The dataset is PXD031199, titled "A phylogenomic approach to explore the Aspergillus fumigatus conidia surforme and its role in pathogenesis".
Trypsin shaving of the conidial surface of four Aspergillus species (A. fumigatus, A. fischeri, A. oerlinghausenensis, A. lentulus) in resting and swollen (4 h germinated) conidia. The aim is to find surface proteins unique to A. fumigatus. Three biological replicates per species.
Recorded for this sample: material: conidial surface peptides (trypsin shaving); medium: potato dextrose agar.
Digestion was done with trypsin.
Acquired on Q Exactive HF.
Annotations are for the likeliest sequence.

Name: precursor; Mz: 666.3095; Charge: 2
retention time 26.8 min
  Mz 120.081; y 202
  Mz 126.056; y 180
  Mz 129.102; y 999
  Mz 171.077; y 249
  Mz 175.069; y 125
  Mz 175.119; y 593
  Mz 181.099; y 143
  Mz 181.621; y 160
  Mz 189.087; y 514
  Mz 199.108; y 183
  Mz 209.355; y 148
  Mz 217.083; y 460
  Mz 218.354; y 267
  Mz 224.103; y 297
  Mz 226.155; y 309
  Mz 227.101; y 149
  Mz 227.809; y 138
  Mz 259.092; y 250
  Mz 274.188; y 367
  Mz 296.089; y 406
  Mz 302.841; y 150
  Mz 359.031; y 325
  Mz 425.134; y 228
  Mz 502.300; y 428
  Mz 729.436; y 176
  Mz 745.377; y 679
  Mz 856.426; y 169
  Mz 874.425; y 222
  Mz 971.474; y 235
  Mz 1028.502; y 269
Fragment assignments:
- y1, 175.119
- y2, 274.188
- y4, 502.300
- y8, 874.425
- y9, 971.474
- y10, 1028.502
- b2, 217.083
- a2, 189.087
First choice: SESGPEGADVEVR - secure, 98%
Modified residues: none
Mass error: +3.3 ppm
Share of listed intensity explained: 34%
Bonds covered: 7 of 12